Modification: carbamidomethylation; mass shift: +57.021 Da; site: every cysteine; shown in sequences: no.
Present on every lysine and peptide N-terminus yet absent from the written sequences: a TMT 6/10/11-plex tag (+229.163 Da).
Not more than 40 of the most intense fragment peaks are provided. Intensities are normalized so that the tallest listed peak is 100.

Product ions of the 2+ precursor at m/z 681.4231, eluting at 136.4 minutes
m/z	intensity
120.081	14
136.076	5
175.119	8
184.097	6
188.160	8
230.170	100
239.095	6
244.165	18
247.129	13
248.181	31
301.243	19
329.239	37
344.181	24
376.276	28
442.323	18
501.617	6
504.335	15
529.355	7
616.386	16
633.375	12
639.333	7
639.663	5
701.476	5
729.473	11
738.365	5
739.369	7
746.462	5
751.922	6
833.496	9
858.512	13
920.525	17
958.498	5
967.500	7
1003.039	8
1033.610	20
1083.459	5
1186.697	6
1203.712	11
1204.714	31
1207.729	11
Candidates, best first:
#1 VISSIEQK | 60%
#2 VLSSIEQK | 35%
I/L variants: identical fragment masses.
Matched peaks, taking the likeliest candidate:
376.276: y1+
504.335: y2+
633.375: y3+
746.462: y4+
833.496: y5+
920.525: y6+
1033.610: y7+
329.239: b1+
442.323: b2+
529.355: b3+
616.386: b4+
729.473: b5+
858.512: b6+
301.243: a1+
701.476: a5+
230.170: whole tag

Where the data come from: organism=Homo sapiens. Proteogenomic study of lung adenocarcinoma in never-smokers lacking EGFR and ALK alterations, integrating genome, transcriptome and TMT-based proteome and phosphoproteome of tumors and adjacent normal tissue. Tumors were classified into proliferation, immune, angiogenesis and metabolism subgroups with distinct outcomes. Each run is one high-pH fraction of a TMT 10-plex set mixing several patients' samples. The sample: material: lung tissue; clinical group: never-smoker lung adenocarcinoma without EGFR or ALK alteration; extract: tryptic peptides, high-pH reversed-phase fraction, global proteome; fraction: 11. Proteolysis: trypsin. MS/MS on Q Exactive, fragmentation by HCD.